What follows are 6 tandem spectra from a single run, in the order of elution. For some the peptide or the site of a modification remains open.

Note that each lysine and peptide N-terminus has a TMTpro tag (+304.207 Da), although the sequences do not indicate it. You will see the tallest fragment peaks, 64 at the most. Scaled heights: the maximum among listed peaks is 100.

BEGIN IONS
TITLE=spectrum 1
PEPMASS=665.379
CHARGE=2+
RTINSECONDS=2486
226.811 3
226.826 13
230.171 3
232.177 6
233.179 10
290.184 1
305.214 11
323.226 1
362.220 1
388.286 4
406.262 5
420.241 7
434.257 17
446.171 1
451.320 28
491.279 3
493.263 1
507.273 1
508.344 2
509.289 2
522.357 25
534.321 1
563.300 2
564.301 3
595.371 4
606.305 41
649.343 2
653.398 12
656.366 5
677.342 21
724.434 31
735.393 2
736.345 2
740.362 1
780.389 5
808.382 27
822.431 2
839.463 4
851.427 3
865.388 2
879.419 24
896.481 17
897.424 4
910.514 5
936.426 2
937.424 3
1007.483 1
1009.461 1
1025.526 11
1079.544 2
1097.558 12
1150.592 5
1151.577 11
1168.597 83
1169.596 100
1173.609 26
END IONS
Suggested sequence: N(deam)SLDSGK (60%); or DSGESVK (5%); or anything else (35%)
Fragment matches, taking the likeliest candidate: 451.32 (y1); 305.21 (whole tag); 420.24 (b1); 910.51 (y6); 656.37 (precursor-H2O 2+); 595.37 (y3); 822.43 (b5); 508.34 (y2); 735.39 (b4); 507.27 (b2)

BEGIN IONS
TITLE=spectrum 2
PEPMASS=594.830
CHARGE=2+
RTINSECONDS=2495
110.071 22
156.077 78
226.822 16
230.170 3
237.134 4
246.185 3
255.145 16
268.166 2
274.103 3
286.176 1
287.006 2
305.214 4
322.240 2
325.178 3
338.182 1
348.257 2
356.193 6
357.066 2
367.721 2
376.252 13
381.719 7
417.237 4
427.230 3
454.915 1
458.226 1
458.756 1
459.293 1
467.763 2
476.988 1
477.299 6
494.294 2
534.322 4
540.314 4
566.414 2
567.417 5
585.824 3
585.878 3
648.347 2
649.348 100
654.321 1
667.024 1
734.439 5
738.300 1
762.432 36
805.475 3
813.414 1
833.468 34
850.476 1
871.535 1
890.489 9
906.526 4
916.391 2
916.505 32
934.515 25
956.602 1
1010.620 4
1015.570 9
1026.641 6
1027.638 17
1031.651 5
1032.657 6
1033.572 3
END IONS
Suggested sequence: ATGDIATVH (99%)
Residues the ladder does not order: none
Fragment matches: 649.35 (b4); 156.08 (y1); 762.43 (b5); 833.47 (b6); 916.51 (b7-H2O); 934.52 (b7); 110.07 (imm H); 255.15 (y2); 376.25 (b1); 1015.57 (b8-H2O); 477.30 (b2); 356.19 (y3); 734.44 (a5); 237.13 (y2-H2O); 540.31 (y5); 305.21 (whole tag); 534.32 (b3); 906.53 (a7); 274.10 (internal TGD); 427.23 (y4); 585.82 (precursor-H2O 2+); 805.48 (a6); 348.26 (a1); 268.17 (internal IAT-H2O); 338.18 (y3-H2O); 286.18 (internal IAT); 813.41 (y8); 459.29 (b2-H2O)

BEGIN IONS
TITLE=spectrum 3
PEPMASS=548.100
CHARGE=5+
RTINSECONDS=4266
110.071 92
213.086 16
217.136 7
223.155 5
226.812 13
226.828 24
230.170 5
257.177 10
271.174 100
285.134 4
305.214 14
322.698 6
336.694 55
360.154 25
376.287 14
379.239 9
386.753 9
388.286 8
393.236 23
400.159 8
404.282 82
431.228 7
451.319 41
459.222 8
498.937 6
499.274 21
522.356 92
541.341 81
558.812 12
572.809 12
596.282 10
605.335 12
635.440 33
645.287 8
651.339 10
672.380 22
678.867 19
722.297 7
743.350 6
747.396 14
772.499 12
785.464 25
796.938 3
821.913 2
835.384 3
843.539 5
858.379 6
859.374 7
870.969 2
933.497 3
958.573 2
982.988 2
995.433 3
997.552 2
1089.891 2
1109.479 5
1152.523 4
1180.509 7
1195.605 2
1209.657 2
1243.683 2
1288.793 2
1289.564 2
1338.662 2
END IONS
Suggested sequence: VHMLPDFVHFNHN(deam)AHIAK (55%); or VHMLPDFVHFN(deam)HNAHIAK (40%)
Fragment matches, taking the likeliest candidate: 271.17 (b2 2+); 110.07 (imm H); 522.36 (y2); 404.28 (b1); 541.34 (b2); 336.69 (b3 2+); 451.32 (y1); 635.44 (y3); 785.46 (b4); 360.15 (internal PDF); 393.24 (b4 2+); 672.38 (b3); 499.27 (b6 2+); 678.87 (y9 2+); 213.09 (internal PD); 747.40 (y10 2+); 305.21 (whole tag); 376.29 (a1); 572.81 (b7 2+); 605.34 (y8 2+); 772.50 (y4); 596.28 (internal PDFVH); 651.34 (y14 3+); 386.75 (y4 2+); 459.22 (internal PDFV); 743.35 (internal PDFVHF); 843.54 (y5); 285.13 (internal HF); 796.94 (y11 2+); 997.55 (b6); 982.99 (b14 2+); 1209.66 (y8); 1243.68 (b8)

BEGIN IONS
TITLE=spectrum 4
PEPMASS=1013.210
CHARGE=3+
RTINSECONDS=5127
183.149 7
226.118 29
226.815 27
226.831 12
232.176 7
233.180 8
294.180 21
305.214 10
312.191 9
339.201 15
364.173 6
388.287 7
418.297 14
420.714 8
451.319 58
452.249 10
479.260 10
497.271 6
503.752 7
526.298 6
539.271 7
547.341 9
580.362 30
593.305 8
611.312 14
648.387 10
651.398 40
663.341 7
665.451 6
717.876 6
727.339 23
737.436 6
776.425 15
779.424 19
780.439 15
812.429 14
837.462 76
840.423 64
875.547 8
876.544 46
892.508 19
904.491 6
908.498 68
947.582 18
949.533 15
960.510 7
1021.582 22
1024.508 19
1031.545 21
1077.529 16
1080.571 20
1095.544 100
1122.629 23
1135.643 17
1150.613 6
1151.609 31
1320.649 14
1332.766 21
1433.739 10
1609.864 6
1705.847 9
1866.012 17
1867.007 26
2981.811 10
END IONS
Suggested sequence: M(ox)GW(diox)LPSAPQLGTNPLTIAGEAEK (90%)
Residues the ladder does not order: G2-W3, P5-S6, P8-Q9, G11-N13, P14-L15
Fragment matches: 1095.54 (b7); 837.46 (y5); 908.50 (y6); 840.42 (b4); 451.32 (y1); 651.40 (y3); 580.36 (y2); 226.12 (internal PQ); 1122.63 (y8); 727.34 (b3); 1021.58 (y7); 294.18 (internal PLT-H2O); 1332.77 (y10); 1031.55 (b7-CH4SO); 1024.51 (b6); 1077.53 (b7-H2O); 776.43 (b4-CH4SO); 780.44 (y4); 339.20 (internal PQL); 1320.65 (b9); 812.43 (a4); 611.31 (internal PQLGTN); 305.21 (whole tag); 452.25 (b1); 1433.74 (b10); 312.19 (internal PLT); 1705.85 (b13); 663.34 (b3-CH4SO); 960.51 (b6-CH4SO); 497.27 (internal PQLGT)

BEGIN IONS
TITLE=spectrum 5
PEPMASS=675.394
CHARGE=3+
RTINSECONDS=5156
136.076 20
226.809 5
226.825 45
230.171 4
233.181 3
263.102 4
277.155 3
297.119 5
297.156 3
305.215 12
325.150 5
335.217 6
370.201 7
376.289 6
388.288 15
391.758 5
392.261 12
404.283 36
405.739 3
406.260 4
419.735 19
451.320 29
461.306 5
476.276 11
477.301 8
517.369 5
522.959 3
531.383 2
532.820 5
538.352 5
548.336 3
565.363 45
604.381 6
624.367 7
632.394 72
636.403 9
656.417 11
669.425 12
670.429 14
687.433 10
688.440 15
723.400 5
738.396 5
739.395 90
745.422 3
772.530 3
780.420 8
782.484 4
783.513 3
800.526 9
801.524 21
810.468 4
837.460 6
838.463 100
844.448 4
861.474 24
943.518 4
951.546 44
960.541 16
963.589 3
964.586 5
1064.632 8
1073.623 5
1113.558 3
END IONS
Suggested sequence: TAFDVILVD(-h2o)AGANK (85%); or anything else (15%)
Residues the ladder does not order: D9-G11
Fragment matches: 838.46 (b5); 739.40 (b4); 565.36 (y2); 951.55 (b6); 451.32 (y1); 861.47 (y6); 960.54 (y7); 305.22 (whole tag); 636.40 (y3); 1064.63 (b7); 477.30 (b2); 624.37 (b3); 325.15 (internal VD(-h2o)AG); 1073.62 (y8); 297.12 (internal D(-h2o)AGA); 810.47 (a5); 943.52 (y7-NH3); 406.26 (b1); 263.10 (internal FD); 844.45 (y6-NH3); 548.34 (y2-NH3)

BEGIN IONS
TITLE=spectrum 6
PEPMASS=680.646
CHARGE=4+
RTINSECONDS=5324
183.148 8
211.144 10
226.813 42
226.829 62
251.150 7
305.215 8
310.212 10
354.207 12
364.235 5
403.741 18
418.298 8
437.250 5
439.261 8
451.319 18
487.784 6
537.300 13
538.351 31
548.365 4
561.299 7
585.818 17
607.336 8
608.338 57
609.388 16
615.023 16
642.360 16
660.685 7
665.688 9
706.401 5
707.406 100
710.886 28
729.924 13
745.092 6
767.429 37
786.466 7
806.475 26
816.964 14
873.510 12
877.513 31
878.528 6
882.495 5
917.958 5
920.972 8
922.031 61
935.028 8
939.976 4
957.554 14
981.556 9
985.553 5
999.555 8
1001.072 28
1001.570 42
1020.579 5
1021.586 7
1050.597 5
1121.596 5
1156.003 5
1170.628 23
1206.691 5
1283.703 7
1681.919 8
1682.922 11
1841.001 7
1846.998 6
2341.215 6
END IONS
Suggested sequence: TMAVVAPLVLHLPAEEIASK, carrying a sodium ion in place of a proton (+21.982 Da) at an undetermined site (90%)
Fragment matches: 707.41 (b4); 922.03 (y14 2+); 608.34 (b3); 767.43 (y11 2+); 877.51 (b6); 538.35 (y2); 710.89 (y10 2+); 806.48 (b5); 1170.63 (y8); 451.32 (y1); 585.82 (y8 2+); 609.39 (y3); 615.02 (y14 3+); 642.36 (y9 2+); 816.96 (y12 2+); 957.55 (y15 2+); 537.30 (b2); 211.14 (internal PL); 310.21 (internal PLV); 999.56 (b16 2+); 183.15 (internal PL-CO); 305.22 (whole tag); 1283.70 (y9); 251.15 (internal LH); 364.24 (internal LHL); 437.25 (y5 2+)

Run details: Protease: trypsin. The mass spectrometer was Orbitrap Fusion Lumos.